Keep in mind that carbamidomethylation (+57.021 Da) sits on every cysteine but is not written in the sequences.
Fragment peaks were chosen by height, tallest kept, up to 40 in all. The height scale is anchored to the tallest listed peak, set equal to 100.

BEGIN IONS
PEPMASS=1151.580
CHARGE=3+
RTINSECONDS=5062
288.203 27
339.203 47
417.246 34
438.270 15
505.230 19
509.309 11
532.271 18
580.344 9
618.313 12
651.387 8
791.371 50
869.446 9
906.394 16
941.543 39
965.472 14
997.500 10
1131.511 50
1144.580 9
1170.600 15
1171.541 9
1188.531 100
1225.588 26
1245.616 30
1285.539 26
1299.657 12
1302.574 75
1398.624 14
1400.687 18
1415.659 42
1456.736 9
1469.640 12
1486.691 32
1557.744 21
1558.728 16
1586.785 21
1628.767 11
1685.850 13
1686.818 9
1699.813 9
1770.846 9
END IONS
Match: VKSYLDYGAFTPIQVAAAAALNGPQDCVDEIR
Confidence: confident
Could also be: n/a
Modified residues: only the fixed ones | Chemical formula: C153H238N40O49S | Monoisotopic mass: 3451.7082 Da | Bond coverage: 17 of 31 | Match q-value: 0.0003 | Source protein: Aminotransferase (HYPDE_29863, N0B5X6)
Peaks accounted for:
1188.531 → y10
1302.574 → y11
791.371 → y6
1131.511 → y9
339.203 → int. PIQ
1415.659 → y12
417.246 → y3
1486.691 → y13
1245.616 → b11
288.203 → y2
1285.539 → y11-NH3
1557.744 → y14
532.271 → y4
906.394 → y7
438.270 → int. PIQV
1398.624 → y12-NH3
1628.767 → y15
509.309 → int. PIQVA
997.500 → b9
1770.846 → y17
580.344 → int. PIQVAA
1699.813 → y16
869.446 → b7

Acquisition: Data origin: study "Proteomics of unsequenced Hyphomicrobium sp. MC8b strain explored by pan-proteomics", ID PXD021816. The sample was taken from Hyphomicrobium sp. MC8b. Conditions of this sample: strain: MC8b; material: cells; medium: mineral minimal medium; time: exponential phase; genome: PRJEB40967. Enzymatic digestion was performed using trypsin. Note that the instrument was Q Exactive HF.